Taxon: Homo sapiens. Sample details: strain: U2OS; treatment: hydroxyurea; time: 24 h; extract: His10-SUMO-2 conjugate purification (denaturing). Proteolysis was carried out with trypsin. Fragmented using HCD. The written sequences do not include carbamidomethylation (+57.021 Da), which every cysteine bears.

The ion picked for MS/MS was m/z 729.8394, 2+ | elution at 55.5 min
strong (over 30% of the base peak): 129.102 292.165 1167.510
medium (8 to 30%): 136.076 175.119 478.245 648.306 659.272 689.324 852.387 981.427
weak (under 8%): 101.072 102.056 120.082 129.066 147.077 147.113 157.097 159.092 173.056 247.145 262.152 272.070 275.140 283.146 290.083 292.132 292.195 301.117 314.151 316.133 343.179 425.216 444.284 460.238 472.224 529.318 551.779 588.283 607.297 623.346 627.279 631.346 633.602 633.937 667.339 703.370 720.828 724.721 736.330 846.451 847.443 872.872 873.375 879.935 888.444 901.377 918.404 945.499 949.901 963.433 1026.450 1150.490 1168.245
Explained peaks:
175.119,y1 +R
262.152,y2 +S
425.216,y3 +Y
588.283,y4 +Y
689.324,y5 +T
852.387,y6 +Y
981.427,y7 +E
1167.510,y8 +W
648.306,y9++ +K
292.165,b2 +YK
478.245,b3 +W
1150.490,y8-NH3
275.140,b2-NH3
460.238,b3-H2O
720.828,precursor-H2O++
102.056,immonium E
136.076,immonium Y
159.092,immonium W
Likeliest peptide: YKWEYTYYSR (99%)
Modified residues: none
Molecular formula: C71H91N15O19
Precursor mass error: +1.8 ppm
Explained intensity: 50%
Protein match: E3 ubiquitin-protein ligase Topors (TOPORS, Q9NS56)
Observed mass: 1457.664 Da
Order taken from the database: none